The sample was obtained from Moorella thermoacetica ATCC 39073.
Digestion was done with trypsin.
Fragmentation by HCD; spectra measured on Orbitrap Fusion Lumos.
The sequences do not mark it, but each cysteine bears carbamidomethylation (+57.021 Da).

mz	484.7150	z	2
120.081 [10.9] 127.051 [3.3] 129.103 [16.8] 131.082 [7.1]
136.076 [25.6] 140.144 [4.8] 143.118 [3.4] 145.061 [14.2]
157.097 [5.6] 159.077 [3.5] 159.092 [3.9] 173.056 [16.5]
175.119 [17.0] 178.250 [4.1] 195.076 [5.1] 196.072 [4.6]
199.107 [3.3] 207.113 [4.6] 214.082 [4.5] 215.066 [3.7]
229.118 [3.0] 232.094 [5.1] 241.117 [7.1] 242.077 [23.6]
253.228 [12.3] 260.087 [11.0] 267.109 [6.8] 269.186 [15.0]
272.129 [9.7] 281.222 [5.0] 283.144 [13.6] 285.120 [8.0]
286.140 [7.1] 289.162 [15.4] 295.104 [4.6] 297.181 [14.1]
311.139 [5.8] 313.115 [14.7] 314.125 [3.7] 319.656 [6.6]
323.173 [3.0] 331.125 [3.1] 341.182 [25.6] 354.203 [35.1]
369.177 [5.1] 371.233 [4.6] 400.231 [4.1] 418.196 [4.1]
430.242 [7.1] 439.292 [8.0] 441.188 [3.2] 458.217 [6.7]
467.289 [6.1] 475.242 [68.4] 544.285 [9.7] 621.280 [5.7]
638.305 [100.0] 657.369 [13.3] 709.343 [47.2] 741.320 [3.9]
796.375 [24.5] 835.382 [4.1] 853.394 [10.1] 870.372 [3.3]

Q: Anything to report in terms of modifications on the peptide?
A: No modifications to list.

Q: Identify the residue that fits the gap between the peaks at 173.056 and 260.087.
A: The difference is 87.031, which corresponds to serine (S), residue mass 87.032.

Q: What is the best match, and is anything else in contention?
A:
  DGSAYWNR | high

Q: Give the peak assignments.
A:
638.305,y4+
475.242,y3+
709.343,y5+
136.076,immonium Y
796.375,y6+
242.077,b3-H2O+
175.119,y1+
173.056,b2+
289.162,y2+
313.115,b4-H2O+
145.061,a2+
260.087,b3+
853.394,y7+
131.082,SA-CO internal
458.217,y3-NH3+
319.656,y4++
311.139,y4-NH3++
621.280,y4-NH3+
232.094,a3+
418.196,y7-H2O++
835.382,y7-H2O+
159.092,immonium W
159.077,SA internal
331.125,b4+

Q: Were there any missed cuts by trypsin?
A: Count: 0.